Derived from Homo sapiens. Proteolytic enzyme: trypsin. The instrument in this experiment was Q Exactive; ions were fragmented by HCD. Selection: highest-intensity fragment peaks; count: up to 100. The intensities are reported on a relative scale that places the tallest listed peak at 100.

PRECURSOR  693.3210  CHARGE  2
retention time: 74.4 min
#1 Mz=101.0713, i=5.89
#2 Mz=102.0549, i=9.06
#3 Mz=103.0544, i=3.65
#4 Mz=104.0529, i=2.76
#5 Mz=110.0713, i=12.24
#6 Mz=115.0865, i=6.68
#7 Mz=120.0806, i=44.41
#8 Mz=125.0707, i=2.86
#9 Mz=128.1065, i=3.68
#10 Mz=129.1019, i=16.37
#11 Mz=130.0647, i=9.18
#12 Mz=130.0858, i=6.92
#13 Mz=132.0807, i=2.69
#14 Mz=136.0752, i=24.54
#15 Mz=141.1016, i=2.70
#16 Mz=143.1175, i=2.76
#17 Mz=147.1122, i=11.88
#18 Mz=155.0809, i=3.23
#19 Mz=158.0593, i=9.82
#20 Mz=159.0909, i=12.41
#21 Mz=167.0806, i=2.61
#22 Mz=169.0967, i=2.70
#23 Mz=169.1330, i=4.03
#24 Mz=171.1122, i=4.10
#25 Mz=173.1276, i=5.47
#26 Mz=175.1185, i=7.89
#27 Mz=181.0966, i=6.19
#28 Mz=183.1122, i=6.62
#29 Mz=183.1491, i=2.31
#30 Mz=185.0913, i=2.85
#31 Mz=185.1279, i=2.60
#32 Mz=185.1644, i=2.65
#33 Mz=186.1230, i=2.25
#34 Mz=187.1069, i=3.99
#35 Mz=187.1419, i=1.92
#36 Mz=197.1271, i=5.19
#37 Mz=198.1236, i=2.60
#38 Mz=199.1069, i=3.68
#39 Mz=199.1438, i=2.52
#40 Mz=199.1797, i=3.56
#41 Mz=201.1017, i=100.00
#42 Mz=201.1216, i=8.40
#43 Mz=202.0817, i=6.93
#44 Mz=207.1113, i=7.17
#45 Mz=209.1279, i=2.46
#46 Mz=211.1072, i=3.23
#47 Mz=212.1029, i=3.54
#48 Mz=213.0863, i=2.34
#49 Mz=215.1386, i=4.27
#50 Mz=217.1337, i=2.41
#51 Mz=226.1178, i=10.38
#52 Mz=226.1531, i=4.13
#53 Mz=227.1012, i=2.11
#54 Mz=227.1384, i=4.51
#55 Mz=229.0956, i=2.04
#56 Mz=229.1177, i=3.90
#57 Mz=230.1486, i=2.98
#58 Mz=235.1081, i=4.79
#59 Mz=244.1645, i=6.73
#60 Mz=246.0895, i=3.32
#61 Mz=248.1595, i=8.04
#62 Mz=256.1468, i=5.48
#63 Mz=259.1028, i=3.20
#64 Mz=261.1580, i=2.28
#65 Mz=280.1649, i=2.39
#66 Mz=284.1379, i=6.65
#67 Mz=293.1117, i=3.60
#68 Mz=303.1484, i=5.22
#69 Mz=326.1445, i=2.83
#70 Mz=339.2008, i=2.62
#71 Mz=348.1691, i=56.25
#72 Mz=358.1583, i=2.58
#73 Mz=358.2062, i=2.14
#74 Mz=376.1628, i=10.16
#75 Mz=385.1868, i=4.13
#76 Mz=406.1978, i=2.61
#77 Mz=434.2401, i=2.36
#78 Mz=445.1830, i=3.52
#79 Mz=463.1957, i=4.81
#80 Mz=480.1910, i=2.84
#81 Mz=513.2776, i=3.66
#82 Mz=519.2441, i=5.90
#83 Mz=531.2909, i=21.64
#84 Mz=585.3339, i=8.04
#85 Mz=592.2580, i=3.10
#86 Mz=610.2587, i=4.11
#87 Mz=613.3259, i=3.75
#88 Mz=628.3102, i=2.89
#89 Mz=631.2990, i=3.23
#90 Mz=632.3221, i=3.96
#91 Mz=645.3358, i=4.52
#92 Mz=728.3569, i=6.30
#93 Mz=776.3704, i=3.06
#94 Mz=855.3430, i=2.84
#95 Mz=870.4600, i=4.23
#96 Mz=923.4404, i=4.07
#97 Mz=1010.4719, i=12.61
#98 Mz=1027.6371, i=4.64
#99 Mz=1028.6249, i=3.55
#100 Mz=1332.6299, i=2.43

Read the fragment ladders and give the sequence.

Precursor record: m/z 693.3210 | charge 2+ | neutral mass 1384.627 Da.

y series, read from the C-terminus, beginning at water plus a proton (19.018):
y1 147.1122: +128.0944 = K
y2 248.1595: +101.0473 = T
y3 434.2401: +186.0806 = W
y4 531.2909: +97.0508 = P
y5 645.3358: +114.0449 = N
y6 776.3704: +131.0346 = M
y7 923.4404: +147.0700 = F
y8 1010.4719: +87.0315 = S
Intact peptide (MH+) less the final y ion: 375.16 = a stretch of undetermined residues

Start at 1.007 (a proton) and follow the b series from the N-terminus:
b(n) 229.0956: +228.0883 = possibly M + P, or N + N (order not shown)
b(n) 376.1628: +147.0672 = F
b(n) 463.1957: +87.0329 = S
b(n) 610.2587: +147.0630 = F
b(n) 855.3430: +245.0843 = possibly M + N (order not shown)

The steps fix [228.0883 Da]FSFMNPWTK, where a mass stands for residues that they leave open.

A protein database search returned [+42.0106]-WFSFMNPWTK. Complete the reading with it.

[+42.0106]-W accounts for the 228.0883 gap (calc. 228.090).
Whole peptide: calculated 1384.627 Da, measured 1384.627.

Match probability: 0.90
Interpreted peaks: 201.10 = a1; 348.17 = a2; 120.08 = immonium F; 531.29 = y4; 129.10 = y1-H2O; 1010.47 = y8; 159.09 = immonium W; 147.11 = y1; 376.16 = b2; 248.16 = y2; 207.11 = FS-CO internal; 130.09 = y1-NH3; 284.14 = PW internal; 463.20 = b3; 235.11 = FS internal; 645.34 = y5; 385.19 = PWT internal; 610.26 = b4; 923.44 = y7; 513.28 = y4-H2O; 212.10 = NP internal; 445.18 = b3-H2O; 246.09 = MN internal; 592.26 = b4-H2O; 776.37 = y6; 230.15 = y2-H2O; 628.31 = y5-NH3; 480.19 = SFMN internal; 855.34 = b6; 104.05 = immonium M; 358.16 = b2-H2O; 434.24 = y3; 229.10 = b1